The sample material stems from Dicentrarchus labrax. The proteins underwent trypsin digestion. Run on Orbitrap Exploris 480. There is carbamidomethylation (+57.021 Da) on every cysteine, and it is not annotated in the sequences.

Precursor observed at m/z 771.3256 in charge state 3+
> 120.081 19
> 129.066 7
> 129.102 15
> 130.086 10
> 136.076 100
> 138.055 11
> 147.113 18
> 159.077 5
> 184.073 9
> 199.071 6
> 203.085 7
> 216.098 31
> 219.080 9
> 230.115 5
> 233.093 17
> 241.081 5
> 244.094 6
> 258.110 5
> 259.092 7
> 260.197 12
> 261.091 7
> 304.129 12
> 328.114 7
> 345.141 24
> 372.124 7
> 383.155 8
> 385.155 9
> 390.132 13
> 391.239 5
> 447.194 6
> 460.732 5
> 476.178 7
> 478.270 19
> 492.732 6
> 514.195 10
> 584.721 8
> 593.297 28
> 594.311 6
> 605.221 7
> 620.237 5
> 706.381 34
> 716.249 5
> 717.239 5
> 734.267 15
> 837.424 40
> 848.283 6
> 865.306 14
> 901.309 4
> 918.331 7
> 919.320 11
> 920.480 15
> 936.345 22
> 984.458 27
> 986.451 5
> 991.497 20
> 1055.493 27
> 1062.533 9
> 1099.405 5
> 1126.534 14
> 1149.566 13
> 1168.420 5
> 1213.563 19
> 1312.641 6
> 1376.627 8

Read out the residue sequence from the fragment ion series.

Converting the precursor at m/z 771.3256 (3+) to neutral mass gives 2310.955 Da.

y series read C-terminus first; origin at water plus a proton (19.018):
y1 147.113: +128.095 = K
y2 260.197: +113.084 = L/I
y3 391.239: +131.042 = M
y4 478.270: +87.031 = S
y5 593.297: +115.027 = D
y6 706.381: +113.084 = L/I
y7 837.424: +131.043 = M
y8 984.458: +147.034 = M(+15.99)
y9 1055.493: +71.035 = A
y10 1126.534: +71.041 = A
y11 1213.563: +87.029 = S
y12 1376.627: +163.064 = Y
How far from the last y ion to MH+? 935.34 = unidentified residues

b ladder, read from the N-terminal end, beginning with a proton (1.007):
b2 216.098: +215.091 = a gap that may be N + T, or Q + S (this step gives no order)
b3 345.141: +129.043 = E
b4 476.178: +131.037 = M
b5 605.221: +129.043 = E
b6 734.267: +129.046 = E
b7 865.306: +131.039 = M
b8 936.345: +71.039 = A
b9 1099.405: +163.060 = Y

These singly charged ions give only part of the sequence: [215.091]EMEEMAYSAAM(ox)MLDSMLK. Read L as L or I.

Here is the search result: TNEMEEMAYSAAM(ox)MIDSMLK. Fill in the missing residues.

215.091 = TN (calculated 215.091)
The peptide's calculated mass is 2310.955 Da.

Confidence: 95%
Alternatives: TNEMEEMAYSAAMM(ox)IDSMLK - 5%
Peaks accounted for (best match): 136.08: Y immonium | 837.42: y7 | 706.38: y6 | 216.10: b2 | 593.30: y5 | 1055.49: y9 | 984.46: y8 | 345.14: b3 | 936.35: b8 | 991.50: y9-CH4SO | 478.27: y4 | 1213.56: y11 | 147.11: y1 | 129.10: y1-H2O | 734.27: b6 | 1126.53: y10 | 865.31: b7 | 1149.57: y11-CH4SO | 390.13: internal-EME | 260.20: y2 | 919.32: b8-NH3 | 130.09: y1-NH3 | 1062.53: y10-CH4SO | 219.08: internal-AM(ox) | 1376.63: y12 | 918.33: b8-H2O | 259.09: internal-EE | 328.11: b3-NH3 | 372.12: internal-EME-H2O | 203.09: internal-MA | 261.09: internal-EM | 476.18: b4 | 605.22: b5 | 199.07: b2-NH3 | 848.28: b7-NH3 | 492.73: y8²⁺ | 447.19: internal-MIDS | 244.09: internal-NE | 717.24: b6-NH3 | 159.08: internal-SA | 391.24: y3 | 241.08: internal-EE-H2O | 230.12: internal-SAA | 460.73: y8-CH4SO²⁺ | 1168.42: b10-H2O | 1099.41: b9